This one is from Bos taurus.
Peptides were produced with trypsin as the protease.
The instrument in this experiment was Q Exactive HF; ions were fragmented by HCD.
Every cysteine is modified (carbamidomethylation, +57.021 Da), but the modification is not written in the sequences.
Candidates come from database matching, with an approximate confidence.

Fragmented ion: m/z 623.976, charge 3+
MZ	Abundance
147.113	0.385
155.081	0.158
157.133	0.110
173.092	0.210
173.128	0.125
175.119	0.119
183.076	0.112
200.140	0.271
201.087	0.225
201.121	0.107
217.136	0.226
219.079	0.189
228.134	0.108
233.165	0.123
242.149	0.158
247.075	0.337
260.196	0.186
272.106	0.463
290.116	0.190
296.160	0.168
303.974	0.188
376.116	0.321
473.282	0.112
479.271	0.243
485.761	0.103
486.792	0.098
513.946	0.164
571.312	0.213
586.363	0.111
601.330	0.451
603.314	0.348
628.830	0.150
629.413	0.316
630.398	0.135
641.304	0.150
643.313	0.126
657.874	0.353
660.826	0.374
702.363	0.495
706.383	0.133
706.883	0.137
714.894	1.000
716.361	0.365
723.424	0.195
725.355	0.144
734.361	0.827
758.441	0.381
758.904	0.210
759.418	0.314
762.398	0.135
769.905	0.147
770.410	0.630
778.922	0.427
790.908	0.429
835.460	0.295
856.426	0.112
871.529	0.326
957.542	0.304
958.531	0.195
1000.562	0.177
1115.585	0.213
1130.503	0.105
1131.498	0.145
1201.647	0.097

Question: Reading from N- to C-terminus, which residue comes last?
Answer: R = arginine.

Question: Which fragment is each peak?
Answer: 175.119 is y1 +R, 473.282 is y4 +ALN, 586.363 is y5 +L, 723.424 is y6 +H, 957.542 is y8 +PH, 479.271 is y8(2+), 603.314 is y10(2+) +TM[Oxidation], 660.826 is y11(2+) +D, 734.361 is y12(2+) +F, 790.908 is y13(2+) +L, 856.426 is y14(2+) +M, 290.116 is b3 +ASM, 571.312 is y10-CH4SO(2+), 628.830 is y11-CH4SO(2+), 702.363 is y12-CH4SO(2+), 725.355 is y12-H2O(2+), 758.904 is y13-CH4SO(2+), 272.106 is b3-H2O

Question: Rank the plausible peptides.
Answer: ASMLFDTM[Oxidation]PHHLALNR - near certain, 99%
Further peaks fit a co-eluting peptide: MDELEGQLLAK, 2+, precursor 623.82. Ions: 147.113 is y1, 247.075 is b2, 376.116 is b3, 758.441 is y7, 871.529 is y8, 1000.562 is y9, 1115.585 is y10